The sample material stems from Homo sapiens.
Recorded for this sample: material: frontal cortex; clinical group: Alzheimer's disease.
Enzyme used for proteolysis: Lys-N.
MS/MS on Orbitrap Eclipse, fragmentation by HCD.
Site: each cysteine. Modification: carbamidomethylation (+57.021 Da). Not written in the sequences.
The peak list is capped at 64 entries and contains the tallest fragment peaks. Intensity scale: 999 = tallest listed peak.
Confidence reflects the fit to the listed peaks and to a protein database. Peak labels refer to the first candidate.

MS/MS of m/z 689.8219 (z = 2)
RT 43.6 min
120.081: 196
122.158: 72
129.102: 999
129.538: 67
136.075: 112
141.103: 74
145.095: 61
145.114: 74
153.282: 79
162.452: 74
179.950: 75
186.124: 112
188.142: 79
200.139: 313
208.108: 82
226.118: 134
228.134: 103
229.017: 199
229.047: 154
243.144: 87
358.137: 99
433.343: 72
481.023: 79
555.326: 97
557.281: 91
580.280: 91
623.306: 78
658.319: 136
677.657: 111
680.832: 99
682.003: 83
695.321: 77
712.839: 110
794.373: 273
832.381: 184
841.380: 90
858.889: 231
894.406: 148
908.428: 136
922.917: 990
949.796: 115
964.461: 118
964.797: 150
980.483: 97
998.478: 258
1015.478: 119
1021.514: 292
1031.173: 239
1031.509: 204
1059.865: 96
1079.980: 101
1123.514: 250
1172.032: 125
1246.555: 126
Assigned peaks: Imm-F = 120.081 | Imm-Y = 136.075 | b2 = 186.124 | y3 = 358.137 | b12^2 = 623.306 | b9 = 908.428 | b10 = 1021.514
Peptide call: KGPSGYGFNLHSD, good, 90%
Monoisotopic mass: 1377.6313 Da
Error: -1.5 ppm
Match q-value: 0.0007
Source protein: Na(+)/H(+) exchange regulatory cofactor NHE-RF1 (NHERF1, O14745)
Position in protein: 159-171
Taxon: Homo sapiens
Observed mass: 1377.629 Da
Order taken from the database: K1-G2, P3-N9, H11-S12